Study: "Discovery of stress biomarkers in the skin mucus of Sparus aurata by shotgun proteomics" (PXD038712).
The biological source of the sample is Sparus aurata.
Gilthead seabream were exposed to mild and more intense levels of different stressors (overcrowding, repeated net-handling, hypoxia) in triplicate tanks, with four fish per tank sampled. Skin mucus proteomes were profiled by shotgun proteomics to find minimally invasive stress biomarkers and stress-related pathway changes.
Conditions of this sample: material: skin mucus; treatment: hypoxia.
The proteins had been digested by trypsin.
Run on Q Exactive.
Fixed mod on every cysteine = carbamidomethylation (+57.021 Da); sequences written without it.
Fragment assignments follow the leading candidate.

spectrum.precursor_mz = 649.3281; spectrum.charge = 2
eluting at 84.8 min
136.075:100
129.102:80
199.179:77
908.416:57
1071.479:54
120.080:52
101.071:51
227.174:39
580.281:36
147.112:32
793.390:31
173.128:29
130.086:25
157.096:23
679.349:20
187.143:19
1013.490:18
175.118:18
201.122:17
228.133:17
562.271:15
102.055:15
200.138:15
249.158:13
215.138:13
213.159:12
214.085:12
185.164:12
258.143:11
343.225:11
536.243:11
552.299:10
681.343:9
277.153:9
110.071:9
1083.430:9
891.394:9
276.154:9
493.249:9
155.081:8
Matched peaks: y1 +K at 147.112 | y2 +E at 276.154 | y4 +YL at 552.299 | y5 +E at 681.343 | y8 +GFQ at 1013.490 | b2 +GV at 157.096 | y1-NH3 at 130.086 | y2-H2O at 258.143 | y9-H2O^2+ at 562.271 | b8-H2O at 891.394 | a2 at 129.102 | immonium Q at 101.071 | immonium E at 102.055 | immonium F at 120.080 | immonium Y at 136.075
Likeliest peptide: GVQGFQEYLEK, 90%
Modified residues: none
Formula: C59H88N14O19
Matched intensity: 45%
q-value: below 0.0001